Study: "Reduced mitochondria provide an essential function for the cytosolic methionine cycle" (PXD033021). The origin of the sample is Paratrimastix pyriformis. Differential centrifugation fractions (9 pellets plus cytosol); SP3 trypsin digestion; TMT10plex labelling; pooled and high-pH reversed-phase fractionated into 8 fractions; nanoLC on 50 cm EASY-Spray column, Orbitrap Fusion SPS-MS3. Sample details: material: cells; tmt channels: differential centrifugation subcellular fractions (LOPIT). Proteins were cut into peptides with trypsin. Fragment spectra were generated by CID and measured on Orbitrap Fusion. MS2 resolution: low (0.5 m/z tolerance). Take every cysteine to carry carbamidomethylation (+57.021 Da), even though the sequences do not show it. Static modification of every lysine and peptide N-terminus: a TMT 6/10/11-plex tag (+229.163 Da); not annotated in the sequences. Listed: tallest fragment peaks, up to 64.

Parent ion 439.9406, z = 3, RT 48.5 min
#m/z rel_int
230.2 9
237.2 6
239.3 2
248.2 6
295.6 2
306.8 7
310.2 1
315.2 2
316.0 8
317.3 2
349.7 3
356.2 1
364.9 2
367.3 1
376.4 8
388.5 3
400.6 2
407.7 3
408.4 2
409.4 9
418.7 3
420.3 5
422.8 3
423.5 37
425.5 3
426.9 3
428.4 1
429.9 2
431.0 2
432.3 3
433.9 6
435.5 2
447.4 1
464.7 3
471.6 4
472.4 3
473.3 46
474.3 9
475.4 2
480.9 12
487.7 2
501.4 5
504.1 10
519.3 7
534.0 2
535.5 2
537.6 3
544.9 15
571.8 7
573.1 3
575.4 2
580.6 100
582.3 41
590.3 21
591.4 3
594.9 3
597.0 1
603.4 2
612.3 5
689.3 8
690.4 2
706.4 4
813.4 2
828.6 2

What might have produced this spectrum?
- SAMAVRPK, probability 99%

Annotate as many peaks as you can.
{"b1": 317.3, "y1": 376.4, "b6++": 423.5, "y2": 473.3, "y2 isotope": 474.3, "b3": 519.3, "b4": 590.3, "b4 isotope": 591.4, "b5": 689.3, "b5 isotope": 690.4}

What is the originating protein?
FAR-17a/AIG1-like protein (PAPYR_8884, A0ABQ8UB86), residues 220 to 227.

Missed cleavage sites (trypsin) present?
No site was missed.

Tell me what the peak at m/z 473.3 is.
m/z 473.3 is due to y2, that is, the last 2 residues (PK), charge 1+.